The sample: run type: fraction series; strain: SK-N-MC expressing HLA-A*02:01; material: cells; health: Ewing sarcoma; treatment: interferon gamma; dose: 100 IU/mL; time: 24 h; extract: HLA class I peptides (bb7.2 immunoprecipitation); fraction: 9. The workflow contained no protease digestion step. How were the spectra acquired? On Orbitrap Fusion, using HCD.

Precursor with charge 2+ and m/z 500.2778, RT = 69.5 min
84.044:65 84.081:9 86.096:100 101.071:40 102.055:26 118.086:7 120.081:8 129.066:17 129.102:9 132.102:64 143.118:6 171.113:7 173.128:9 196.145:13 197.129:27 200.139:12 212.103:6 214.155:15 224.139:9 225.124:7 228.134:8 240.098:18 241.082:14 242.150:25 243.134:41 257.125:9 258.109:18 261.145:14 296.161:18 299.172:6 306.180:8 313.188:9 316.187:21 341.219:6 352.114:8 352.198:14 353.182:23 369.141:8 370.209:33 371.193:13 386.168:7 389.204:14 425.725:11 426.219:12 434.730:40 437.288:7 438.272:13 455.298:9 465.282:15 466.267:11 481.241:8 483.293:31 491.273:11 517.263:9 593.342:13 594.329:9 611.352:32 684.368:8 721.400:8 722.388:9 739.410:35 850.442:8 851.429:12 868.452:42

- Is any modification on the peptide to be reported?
  No.

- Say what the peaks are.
  - y1 +L, 132.102
- y2 +E, 261.145
- y3 +Q, 389.204
- y4 +Q, 517.263
- b2 +QL, 242.150
- b3 +A, 313.188
- b4 +G, 370.209
- b5 +L, 483.293
- b6 +Q, 611.352
- b7 +Q, 739.410
- b8 +E, 868.452
- y2-H2O, 243.134
- y3-H2O, 371.193
- b2-H2O, 224.139
- b2-NH3, 225.124
- b3-NH3, 296.161
- b4-H2O, 352.198
- b4-NH3, 353.182
- b5-H2O, 465.282
- b5-NH3, 466.267
- b6-H2O, 593.342
- b6-NH3, 594.329
- b7-H2O, 721.400
- b7-NH3, 722.388
- b8-H2O, 850.442
- b8-NH3, 851.429
- a1, 101.071
- a2, 214.155
- a5, 455.298
- prec-H2O 2+, 491.273
- internal-AG, 129.066
- internal-GL-CO, 143.118
- internal-GL, 171.113
- internal-QE-H2O, 240.098
- internal-QQ, 257.125
- internal-QE, 258.109
- internal-GLQ, 299.172
- internal-QQE, 386.168
- immonium E-H2O, 84.044
- immonium L/I, 86.096
- immonium E, 102.055

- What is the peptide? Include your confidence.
  QLAGLQQEL
How sure: 0.99
Other contenders: none

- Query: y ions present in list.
  y1, y2, y3 and y4.

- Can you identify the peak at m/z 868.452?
  The identity of the m/z 868.452 peak is b8: the first 8 residues (QLAGLQQE), charge 1+.

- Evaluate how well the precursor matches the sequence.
  Calculated m/z: 500.2771; error: +1.4 ppm.

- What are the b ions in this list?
  b2, b3, b4, b5, b6, b7 and b8.